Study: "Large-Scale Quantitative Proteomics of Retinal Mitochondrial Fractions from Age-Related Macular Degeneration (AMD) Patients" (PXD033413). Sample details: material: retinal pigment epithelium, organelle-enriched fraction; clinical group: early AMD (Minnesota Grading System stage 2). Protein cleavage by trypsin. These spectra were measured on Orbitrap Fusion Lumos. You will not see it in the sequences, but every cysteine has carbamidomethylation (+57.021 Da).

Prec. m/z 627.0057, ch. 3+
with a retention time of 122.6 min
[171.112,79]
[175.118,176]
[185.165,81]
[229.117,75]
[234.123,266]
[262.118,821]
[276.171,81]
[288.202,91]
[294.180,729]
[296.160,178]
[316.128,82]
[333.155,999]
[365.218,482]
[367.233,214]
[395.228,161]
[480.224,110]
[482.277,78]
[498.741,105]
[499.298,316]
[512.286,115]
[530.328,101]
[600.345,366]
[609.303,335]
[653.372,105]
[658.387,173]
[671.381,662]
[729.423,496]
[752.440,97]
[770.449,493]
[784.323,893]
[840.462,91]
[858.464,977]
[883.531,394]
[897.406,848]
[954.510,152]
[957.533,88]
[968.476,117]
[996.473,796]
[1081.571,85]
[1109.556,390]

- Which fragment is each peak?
  171.112 is int(VA) | 175.118 is y1 | 229.117 is int(DI) | 498.741 is b8^2 | 499.298 is y4 | 600.345 is y5 | 653.372 is y6-H2O | 671.381 is y6 | 752.440 is y7-H2O | 770.449 is y7 | 784.323 is b6 | 883.531 is y8 | 897.406 is b7 | 968.476 is a8 | 996.473 is b8 | 1109.556 is b9

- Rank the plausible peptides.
  RSDFYDIVLVATPLNR - 99%

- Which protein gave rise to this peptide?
  Prenylcysteine oxidase 1 (PCYOX1, Q9UHG3), residues 304 to 319.